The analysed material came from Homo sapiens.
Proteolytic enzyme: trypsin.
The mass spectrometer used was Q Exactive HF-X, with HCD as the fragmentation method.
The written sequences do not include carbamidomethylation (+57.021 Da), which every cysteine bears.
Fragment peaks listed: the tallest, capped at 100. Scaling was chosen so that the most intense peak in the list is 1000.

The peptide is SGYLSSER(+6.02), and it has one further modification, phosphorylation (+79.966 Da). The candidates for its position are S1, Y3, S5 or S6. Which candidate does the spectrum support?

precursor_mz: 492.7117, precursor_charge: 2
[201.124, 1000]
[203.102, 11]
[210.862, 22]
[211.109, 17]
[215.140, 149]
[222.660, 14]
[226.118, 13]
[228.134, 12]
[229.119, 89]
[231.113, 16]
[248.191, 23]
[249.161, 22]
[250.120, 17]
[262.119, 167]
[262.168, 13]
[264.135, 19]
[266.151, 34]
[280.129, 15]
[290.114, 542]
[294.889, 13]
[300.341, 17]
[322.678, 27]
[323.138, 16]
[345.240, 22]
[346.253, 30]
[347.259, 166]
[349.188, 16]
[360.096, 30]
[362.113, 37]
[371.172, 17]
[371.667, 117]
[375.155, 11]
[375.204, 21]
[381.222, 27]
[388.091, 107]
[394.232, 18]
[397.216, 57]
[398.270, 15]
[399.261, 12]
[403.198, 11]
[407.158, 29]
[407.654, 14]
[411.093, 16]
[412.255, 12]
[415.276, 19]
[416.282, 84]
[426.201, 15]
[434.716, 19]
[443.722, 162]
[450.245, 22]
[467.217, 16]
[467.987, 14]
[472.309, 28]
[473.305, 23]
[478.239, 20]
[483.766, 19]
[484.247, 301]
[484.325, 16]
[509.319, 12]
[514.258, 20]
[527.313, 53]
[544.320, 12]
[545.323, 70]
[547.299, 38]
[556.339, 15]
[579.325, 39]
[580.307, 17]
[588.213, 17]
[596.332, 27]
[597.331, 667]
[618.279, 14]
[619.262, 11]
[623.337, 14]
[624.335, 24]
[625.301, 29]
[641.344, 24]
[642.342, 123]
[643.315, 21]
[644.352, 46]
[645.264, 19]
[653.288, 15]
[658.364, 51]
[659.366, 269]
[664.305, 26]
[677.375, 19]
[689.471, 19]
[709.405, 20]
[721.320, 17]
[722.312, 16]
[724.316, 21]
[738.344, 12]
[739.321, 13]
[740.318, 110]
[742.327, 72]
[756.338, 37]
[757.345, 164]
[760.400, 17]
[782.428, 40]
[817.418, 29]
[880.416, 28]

A modification at S1 accounts for y6 at 760.400 and y7 at 817.418, whereas one at Y3 does not. A fit to b3 at 388.091, y4 at 484.247 and y5 at 597.331 is obtained with S1 and not with S5. What is seen for b3 at 388.091, y4 at 484.247 and y5 at 597.331 fits S1 and does not fit S6. The modified site is S1, giving S(+79.97)GYLSSER(+6.02).

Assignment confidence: almost certain, 99%
Peak assignments: {"290.11": "b3-H3PO4", "360.10": "a3", "388.09": "b3", "397.22": "y3", "403.20": "b4-H3PO4", "443.72": "prec-H3PO4²⁺", "467.22": "y4-NH3", "484.25": "y4", "579.33": "y5-H2O", "580.31": "y5-NH3", "588.21": "b5", "597.33": "y5", "760.40": "y6", "817.42": "y7"}